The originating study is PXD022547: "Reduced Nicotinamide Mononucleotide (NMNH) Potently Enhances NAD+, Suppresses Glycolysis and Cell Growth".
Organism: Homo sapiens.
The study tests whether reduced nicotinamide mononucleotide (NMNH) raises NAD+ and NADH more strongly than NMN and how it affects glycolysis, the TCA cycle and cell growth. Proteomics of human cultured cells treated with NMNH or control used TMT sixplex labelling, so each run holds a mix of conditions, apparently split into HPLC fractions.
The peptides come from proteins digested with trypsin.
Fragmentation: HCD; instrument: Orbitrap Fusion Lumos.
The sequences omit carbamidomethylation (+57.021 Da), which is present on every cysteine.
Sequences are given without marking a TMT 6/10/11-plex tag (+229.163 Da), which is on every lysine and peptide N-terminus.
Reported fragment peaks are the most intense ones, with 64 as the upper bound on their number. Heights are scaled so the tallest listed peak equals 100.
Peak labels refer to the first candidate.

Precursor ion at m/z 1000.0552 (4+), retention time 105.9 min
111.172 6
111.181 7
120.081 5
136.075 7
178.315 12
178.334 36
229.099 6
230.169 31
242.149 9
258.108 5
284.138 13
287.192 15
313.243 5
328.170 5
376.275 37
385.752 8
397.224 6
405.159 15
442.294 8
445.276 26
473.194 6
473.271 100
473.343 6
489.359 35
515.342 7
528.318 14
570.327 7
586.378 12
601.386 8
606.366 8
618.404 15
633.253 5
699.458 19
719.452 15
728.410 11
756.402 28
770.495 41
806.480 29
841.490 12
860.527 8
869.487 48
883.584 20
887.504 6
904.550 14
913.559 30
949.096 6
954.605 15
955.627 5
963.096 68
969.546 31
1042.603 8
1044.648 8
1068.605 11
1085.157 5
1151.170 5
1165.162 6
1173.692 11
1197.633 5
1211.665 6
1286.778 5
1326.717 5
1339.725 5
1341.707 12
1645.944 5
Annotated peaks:
ion	m/z
imm(F)	120.081
imm(Y)	136.075
int PM	229.099
cleaved tag	230.169
int QE	258.108
int PMV	328.170
y1+	376.275
int PFC	405.159
y2+	489.359
b3+	515.342
b4+	586.378
y3-NH3+	601.386
y3+	618.404
int PFCPM	633.253
b5+	699.458
y4+	719.452
b6+	770.495
y5+	806.480
b7+	883.584
b14-H2O++	904.550
b14++	913.559
b8+	954.605
b15++	963.096
y6+	969.546
y7+	1068.605
b17++	1085.157
b18++	1165.162
y8+	1197.633
y10+	1341.707
Sequences that fit: {"TALALAIAQELGSKVPFCPMVGSEVYSTEIK": "99%"}
PTMs: only the fixed ones
Precursor mass error: -0.2 ppm
Cleavages seen: 19 of 30
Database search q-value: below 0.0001
Protein match: RuvB-like 1 (RUVBL1, Q9Y265)
Measured neutral mass: 3996.192 Da